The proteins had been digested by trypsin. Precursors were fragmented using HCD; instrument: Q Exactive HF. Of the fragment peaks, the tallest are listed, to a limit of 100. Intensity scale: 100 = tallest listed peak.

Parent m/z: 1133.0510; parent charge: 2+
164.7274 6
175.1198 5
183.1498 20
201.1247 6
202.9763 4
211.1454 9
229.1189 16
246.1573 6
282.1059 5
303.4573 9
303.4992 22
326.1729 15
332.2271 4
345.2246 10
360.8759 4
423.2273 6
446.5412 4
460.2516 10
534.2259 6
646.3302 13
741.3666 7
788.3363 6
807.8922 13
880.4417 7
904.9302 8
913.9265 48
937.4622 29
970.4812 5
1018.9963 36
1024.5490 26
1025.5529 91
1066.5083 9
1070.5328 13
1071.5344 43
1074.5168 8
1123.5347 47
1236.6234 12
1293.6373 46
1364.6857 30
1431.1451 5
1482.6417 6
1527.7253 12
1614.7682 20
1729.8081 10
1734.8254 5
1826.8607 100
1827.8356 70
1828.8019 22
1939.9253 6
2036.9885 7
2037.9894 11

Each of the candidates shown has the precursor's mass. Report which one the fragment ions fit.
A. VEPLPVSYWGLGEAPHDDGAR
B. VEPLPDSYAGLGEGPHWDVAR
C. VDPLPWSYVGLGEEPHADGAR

VEPLPDSYAGLGEGPHWDVAR, choice B. Matched ions (b and y): 12 for A, 24 for B and 2 for C.

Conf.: very strong
Fragment assignments:
ion	m/z
y1	175.12
internal-PL-CO	183.15
a2	201.12
internal-PL	211.15
b2	229.12
y2	246.16
b3	326.17
y3	345.22
internal-PLPD	423.23
y4	460.25
y5	646.33
y15 2+	807.89
y7	880.44
y17-H2O 2+	904.93
y17 2+	913.93
y8	937.46
y18 2+	970.48
y19 2+	1019.00
y9	1066.51
y20-H2O 2+	1074.52
y10	1123.53
y11	1236.62
y12	1293.64
y13	1364.69
y14	1527.73
y15	1614.77
y16	1729.81
y17	1826.86
y18	1939.93
y19	2036.99
y19 isotope	2037.99